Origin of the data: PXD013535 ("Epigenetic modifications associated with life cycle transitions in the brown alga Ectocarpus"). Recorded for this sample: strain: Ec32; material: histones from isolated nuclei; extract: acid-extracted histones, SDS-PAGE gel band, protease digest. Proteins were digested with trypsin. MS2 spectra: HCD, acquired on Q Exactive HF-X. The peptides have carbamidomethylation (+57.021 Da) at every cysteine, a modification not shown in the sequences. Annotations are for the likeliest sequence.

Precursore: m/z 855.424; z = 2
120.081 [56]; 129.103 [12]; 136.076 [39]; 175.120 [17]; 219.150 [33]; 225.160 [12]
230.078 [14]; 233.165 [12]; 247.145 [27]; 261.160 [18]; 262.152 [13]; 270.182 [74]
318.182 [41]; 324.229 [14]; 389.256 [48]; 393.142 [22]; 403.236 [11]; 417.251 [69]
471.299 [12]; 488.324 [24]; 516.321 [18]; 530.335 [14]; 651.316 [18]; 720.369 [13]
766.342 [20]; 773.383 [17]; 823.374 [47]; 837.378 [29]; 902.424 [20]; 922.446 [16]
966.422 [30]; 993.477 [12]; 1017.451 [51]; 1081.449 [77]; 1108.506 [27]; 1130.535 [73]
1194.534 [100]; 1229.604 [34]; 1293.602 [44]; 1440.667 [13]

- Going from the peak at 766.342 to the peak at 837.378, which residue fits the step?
  The interval measures 71.036 and matches alanine (A), residue mass 71.037.

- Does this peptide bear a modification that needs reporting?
  Yes. On the peptide: oxidation on M12.

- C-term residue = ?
  Arginine, written R.

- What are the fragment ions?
  120.081,F immonium
129.103,a2
175.120,y1
219.150,internal FV-CO
233.165,internal LF-CO
247.145,internal FV
261.160,internal LF
262.152,y2
270.182,b3
318.182,internal GLF
389.256,a4
417.251,b4
488.324,a5
516.321,b5
651.316,y5
766.342,y6
773.383,y7-CH4SO
837.378,y7
902.424,y8-CH4SO
966.422,y8
1017.451,y9-CH4SO
1081.449,y9
1130.535,y10-CH4SO
1194.534,y10
1229.604,y11-CH4SO
1293.602,y11
1440.667,y12

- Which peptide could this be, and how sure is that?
  VGLFVLDEADEM(+15.99)LSR
Estimated probability: 99%
Could also be: none

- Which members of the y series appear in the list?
  y1, y2, y5, y6, y7, y8, y9, y10, y11 and y12.